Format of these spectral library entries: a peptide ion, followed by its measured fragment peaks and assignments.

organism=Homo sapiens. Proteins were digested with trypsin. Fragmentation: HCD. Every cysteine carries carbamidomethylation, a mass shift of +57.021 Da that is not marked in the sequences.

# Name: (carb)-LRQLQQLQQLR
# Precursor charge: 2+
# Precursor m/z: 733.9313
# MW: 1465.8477
peak_mz            Relative intensity annotation
========================================================
101.071            43                 imm Q
110.072            39
112.087            19                 imm R-NH3
120.081            20
129.102            90                 a1
136.076            54
154.123            20
157.097            31                 b1
158.092            22                 y1-NH3
171.150            41
175.119            201                y1
199.144            61
214.155            39
253.166            37
271.177            50                 y2-NH3
288.203            46                 y2
313.198            99                 b2
313.249            45
352.260            43
370.209            22                 internal QLQ
376.259            21
381.226            62
394.268            34
396.288            31
405.734            38                 b6++
416.263            47                 y3
424.231            50                 b3-NH3
441.255            47                 b3
537.315            33                 b4-NH3
544.323            54                 y4
554.339            47                 b4
618.808            21
647.373            77                 y10-NH3++
657.406            70                 y5
682.403            88                 b5
703.914            21
707.877            21
708.369            32
712.429            1000
716.405            51
724.924            37                 precursor-H2O++
725.420            555                precursor-NH3++
771.900            38
785.459            108                y6
809.418            21
810.458            90                 b6
834.448            39
869.467            21
895.538            42
906.521            19                 b7-NH3
913.522            126                y7
923.550            87                 b7
924.537            38
926.487            43
1026.608           98                 y8
1051.595           86                 b8
1135.564           87
1136.597           22
1137.634           19                 y9-NH3
1154.660           140                y9
1179.661           64                 b9
1264.760           73
1292.745           84                 b10
1293.741           103                y10-NH3
$$$$
Estimated confidence: 99%

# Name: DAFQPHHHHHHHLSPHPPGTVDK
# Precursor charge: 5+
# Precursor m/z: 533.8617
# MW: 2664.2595
peak_mz            Relative intensity annotation
========================================================
110.072            601                imm H
120.081            794                imm F
129.102            105                y1-H2O
130.086            139                y1-NH3
141.066            127
147.113            152                y1
159.077            1000               a2
165.102            213
166.061            50
187.071            327                b2
207.124            115                internal PH-CO
235.119            118                internal PH
259.108            64
262.140            47                 y2
275.125            132                internal HH
276.134            244                internal FQ
279.161            91
308.669            47                 y6++
334.140            88                 b3
357.195            849                y7++
402.246            57
414.859            87
428.895            50                 y12+++
474.252            48                 y9++
474.582            60                 y13+++
496.847            64
521.034            130
521.234            225
521.435            104
527.763            55
528.013            57
551.775            550
552.025            710
553.257            89
565.953            58                 y15+++
567.278            106                internal PPGTVD
579.287            126
579.535            344
579.785            285
589.614            65
611.798            52
616.303            58
616.330            350                y6
620.557            542
620.807            689
629.298            62
638.316            60
638.568            50
641.062            67
641.315            73
642.304            58
642.839            56                 y12++
657.327            109                y17+++
686.662            53
686.996            86
713.383            382                y7
723.345            48
732.358            72
735.364            371                y19+++
746.354            217
778.706            89
801.875            73
883.919            120
884.420            155
$$$$
Estimated confidence: 99%

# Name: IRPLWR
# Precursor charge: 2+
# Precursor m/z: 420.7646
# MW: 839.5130
peak_mz            Relative intensity annotation
========================================================
110.073            21
113.071            20
115.087            30
118.133            18
119.050            52
120.081            41
129.103            39
130.087            20
136.076            721
138.066            23
143.119            21
147.130            21
149.024            50
158.093            119                y1-NH3
159.092            70                 imm W
167.082            25
167.430            20
175.120            320                y1
183.150            68                 internal PL-CO
185.104            42
211.145            127                internal PL
213.087            185
213.861            25
233.092            156
251.103            128
253.119            107
253.166            678                b2-NH3
270.193            261                b2
279.098            415
282.112            31
286.172            61                 y4++
312.154            40
319.711            42
330.145            128
339.464            32
344.171            55                 y2-NH3
349.233            33                 b3-H2O
361.196            38                 y2
364.222            28                 y5++
376.152            148
378.166            51
452.335            45                 a4
457.253            44                 y3-NH3
472.285            56
480.330            74                 b4
539.212            45
571.337            1000               y4
638.415            135
666.402            53
710.409            43                 y5-NH3
868.789            34
$$$$
Estimated confidence: 85%